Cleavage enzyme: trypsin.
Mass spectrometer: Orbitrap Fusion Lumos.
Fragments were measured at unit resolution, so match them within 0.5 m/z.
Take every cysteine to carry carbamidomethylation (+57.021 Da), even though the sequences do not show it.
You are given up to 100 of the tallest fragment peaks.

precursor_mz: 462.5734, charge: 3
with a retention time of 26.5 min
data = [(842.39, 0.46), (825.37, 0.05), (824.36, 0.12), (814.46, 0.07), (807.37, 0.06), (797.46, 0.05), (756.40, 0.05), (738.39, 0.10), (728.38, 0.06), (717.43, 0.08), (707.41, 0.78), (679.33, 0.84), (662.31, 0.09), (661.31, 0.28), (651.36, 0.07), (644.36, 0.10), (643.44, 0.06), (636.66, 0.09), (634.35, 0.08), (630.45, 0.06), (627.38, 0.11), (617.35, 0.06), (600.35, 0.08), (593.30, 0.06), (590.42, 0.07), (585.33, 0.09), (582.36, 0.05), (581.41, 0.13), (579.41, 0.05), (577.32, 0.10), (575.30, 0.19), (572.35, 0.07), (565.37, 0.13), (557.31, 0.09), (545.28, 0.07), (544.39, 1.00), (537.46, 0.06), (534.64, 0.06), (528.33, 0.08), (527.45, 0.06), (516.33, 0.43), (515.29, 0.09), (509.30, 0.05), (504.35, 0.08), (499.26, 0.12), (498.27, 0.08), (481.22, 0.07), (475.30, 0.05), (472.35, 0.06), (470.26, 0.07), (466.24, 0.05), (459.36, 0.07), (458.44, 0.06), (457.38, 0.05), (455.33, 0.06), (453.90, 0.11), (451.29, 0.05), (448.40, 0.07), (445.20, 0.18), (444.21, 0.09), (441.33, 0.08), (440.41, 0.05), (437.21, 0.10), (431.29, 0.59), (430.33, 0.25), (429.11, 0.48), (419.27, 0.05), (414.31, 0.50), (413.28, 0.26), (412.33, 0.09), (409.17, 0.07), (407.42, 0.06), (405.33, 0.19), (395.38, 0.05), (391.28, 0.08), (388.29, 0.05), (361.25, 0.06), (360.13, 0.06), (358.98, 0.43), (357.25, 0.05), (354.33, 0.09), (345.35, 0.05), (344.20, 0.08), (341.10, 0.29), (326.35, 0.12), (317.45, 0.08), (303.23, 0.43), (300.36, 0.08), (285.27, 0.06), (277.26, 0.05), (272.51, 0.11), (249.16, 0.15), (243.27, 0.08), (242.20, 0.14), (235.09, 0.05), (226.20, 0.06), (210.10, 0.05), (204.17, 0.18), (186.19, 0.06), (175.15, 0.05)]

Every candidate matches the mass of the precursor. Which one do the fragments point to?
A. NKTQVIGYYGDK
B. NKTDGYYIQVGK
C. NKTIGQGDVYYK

Option B: NKTDGYYIQVGK. Compare the matched b and y ions: 7 for A, 15 for B and 8 for C.

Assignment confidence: very strong, 99%
Labelled peaks:
ion	m/z
y(2)-H2O+	186.19
y(2)+	204.17
y(3)+	303.23
b(3)+	344.20
y(6)++	354.33
y(4)+	431.29
b(5)-H2O+	498.27
b(5)-NH3+	499.26
b(5)+	516.33
y(5)+	544.39
y(5)+ isotope	545.28
y(10)++	572.35
y(11)++	636.66
b(6)-H2O+	661.31
b(6)-H2O+ isotope	662.31
b(6)+	679.33
y(6)+	707.41
b(7)-H2O+	824.36
b(7)+	842.39